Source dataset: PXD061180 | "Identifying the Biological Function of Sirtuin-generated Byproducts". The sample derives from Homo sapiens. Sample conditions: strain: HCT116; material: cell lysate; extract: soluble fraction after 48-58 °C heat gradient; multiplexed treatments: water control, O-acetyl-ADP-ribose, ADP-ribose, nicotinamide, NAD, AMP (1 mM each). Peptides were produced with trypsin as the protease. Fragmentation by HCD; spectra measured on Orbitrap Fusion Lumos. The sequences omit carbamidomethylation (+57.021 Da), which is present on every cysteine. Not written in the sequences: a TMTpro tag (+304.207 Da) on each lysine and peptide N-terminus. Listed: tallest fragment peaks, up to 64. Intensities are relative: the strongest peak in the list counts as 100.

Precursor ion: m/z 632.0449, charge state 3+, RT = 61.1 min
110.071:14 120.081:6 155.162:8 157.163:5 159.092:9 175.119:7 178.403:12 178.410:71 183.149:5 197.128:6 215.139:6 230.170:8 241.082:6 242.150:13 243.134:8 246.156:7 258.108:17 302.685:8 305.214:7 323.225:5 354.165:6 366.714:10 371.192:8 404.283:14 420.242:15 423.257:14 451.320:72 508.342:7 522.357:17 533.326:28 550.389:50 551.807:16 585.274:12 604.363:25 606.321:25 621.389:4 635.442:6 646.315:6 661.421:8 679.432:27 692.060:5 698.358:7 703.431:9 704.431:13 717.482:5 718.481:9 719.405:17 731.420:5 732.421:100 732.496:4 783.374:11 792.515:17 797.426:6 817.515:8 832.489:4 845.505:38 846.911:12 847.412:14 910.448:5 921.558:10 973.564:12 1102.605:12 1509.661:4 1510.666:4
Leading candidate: VEAQLQELQ[Deamidated]VK
Certainty: very high, 99%
Monoisotopic mass: 1893.1068 Da
Precursor mass error: +3.2 ppm
Intensity explained: 53%
Backbone bonds with an ion: 10 of 10
Neutral mass: 1893.113 Da
Annotated peaks:
m/z 732.421: b4
m/z 451.320: y1
m/z 550.389: y2
m/z 845.505: b5
m/z 533.326: b2
m/z 679.432: y3
m/z 604.363: b3
m/z 258.108: internal QE
m/z 792.515: y4
m/z 404.283: b1
m/z 704.431: a4
m/z 242.150: internal QL
m/z 973.564: b6
m/z 1102.605: b7
m/z 921.558: y5
m/z 243.134: internal EL
m/z 371.192: internal LQE
m/z 817.515: a5
m/z 661.421: y3-H2O
m/z 305.214: whole tag
m/z 215.139: internal EL-CO